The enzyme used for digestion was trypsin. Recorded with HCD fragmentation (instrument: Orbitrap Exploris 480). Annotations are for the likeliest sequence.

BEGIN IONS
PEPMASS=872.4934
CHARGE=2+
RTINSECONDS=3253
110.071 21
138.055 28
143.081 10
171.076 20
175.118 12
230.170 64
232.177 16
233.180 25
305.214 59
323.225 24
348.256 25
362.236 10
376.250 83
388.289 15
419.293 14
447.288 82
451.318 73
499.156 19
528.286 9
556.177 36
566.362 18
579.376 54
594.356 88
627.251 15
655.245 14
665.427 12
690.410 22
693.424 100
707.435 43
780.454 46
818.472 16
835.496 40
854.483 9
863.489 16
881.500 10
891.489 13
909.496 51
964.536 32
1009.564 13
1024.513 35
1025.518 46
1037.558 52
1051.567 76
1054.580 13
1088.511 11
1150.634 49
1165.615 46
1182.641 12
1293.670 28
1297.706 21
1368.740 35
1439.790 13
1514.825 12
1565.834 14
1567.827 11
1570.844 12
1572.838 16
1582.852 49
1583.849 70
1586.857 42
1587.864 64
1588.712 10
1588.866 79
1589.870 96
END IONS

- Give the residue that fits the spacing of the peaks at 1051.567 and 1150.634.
  Taking the difference yields 99.067, in agreement with valine (V), residue mass 99.068.

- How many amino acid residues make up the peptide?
  It has 10 residues.

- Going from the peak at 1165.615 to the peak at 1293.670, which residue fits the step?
  A residue mass of 128.059, that of glutamine (Q), matches the observed gap of 128.055.

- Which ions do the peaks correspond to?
  y1 +K[+304.2071] at 451.318, y2 +Q at 579.376, y3 +Q at 707.435, y4 +Q at 835.496, y5 +E at 964.536, y6 +S at 1051.567, y7 +V at 1150.634, y8 +F at 1297.706, y9 +A at 1368.740, b1 +[+304.2071]-A at 376.250, b2 +A at 447.288, b3 +F at 594.356, b4 +V at 693.424, b5 +S at 780.454, b6 +E at 909.496, b7 +Q at 1037.558, b8 +Q at 1165.615, b9 +Q at 1293.670, y3-NH3 at 690.410, y4-NH3 at 818.472, b6-H2O at 891.489, a1 at 348.256, a2 at 419.293, a3 at 566.362, a4 at 665.427, a6 at 881.500, a7 at 1009.564, p-H2O++ at 863.489, tag ion at 305.214

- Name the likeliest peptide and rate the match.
  [+304.2071]-AAFVSEQQQK[+304.2071] (99%)

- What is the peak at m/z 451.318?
  The peak at m/z 451.318 is assigned to y1, which represents the last residue (K), charge 1+.